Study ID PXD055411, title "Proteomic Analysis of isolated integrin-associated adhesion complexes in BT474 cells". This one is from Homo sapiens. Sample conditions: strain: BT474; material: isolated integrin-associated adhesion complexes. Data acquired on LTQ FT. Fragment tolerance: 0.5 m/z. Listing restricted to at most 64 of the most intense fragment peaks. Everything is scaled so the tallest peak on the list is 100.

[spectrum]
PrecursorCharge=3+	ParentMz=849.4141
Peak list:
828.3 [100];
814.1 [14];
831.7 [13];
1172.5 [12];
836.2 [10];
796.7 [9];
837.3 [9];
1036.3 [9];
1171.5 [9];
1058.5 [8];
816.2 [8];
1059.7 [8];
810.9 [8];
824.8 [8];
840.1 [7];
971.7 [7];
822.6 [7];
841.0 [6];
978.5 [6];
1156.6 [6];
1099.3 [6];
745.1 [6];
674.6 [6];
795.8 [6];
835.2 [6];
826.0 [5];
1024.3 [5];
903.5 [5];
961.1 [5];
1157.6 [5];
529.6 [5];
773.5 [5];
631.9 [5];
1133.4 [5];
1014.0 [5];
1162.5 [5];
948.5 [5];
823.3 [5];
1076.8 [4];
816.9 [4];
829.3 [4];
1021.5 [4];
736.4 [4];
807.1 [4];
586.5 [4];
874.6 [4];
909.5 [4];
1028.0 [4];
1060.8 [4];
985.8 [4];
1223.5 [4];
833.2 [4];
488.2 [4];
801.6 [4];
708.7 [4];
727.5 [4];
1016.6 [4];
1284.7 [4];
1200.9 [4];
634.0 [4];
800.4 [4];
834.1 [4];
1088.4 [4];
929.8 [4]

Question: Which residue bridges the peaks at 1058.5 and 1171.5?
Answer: The step is 113.0; leucine or isoleucine (L/I) has residue mass 113.1 and matches it.

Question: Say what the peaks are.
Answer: 488.2 (y4) | 816.2 (y7) | 1058.5 (y9) | 1171.5 (y10) | 1133.4 (b10) | 1172.5 (b20(2+))

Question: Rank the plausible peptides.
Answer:
1. SMGGK(ox)EDLIWELLNQAQEHFGK, very strong, 99%